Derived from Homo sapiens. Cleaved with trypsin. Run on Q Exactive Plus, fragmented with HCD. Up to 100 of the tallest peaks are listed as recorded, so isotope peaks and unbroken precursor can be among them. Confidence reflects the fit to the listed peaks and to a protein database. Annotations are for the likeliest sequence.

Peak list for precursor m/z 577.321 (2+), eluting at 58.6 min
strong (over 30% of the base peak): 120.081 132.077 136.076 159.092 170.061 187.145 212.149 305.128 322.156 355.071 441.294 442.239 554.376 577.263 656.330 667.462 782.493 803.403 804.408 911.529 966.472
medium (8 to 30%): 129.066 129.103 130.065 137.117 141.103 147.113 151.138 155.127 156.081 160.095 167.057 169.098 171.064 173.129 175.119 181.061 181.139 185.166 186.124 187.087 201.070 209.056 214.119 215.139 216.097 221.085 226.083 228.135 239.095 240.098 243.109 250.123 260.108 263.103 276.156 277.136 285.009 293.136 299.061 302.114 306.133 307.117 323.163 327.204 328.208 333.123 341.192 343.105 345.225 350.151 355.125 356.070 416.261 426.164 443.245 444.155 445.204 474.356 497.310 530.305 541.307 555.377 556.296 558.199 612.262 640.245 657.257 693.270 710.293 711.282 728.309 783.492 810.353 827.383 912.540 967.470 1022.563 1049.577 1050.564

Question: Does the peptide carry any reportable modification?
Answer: Yes. To be listed: a heavy SILAC label on R9.

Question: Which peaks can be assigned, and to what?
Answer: imm F = 120.081, y_1 = 181.139, b_2-NH3 = 226.083, b_2 = 243.109, y_2 = 328.208, b_3-NH3 = 355.125, y_3 = 441.294, y_4 = 554.376, y_4 M+1 = 555.377, y_5 = 667.462, y_6 = 782.493, y_6 M+1 = 783.492, y_7 = 911.529, y_7 M+1 = 912.540, y_8-NH3 = 1022.563

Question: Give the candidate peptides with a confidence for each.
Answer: NQEDIILFR[Label:13C(6)]
Match confidence: 99%
Next best: none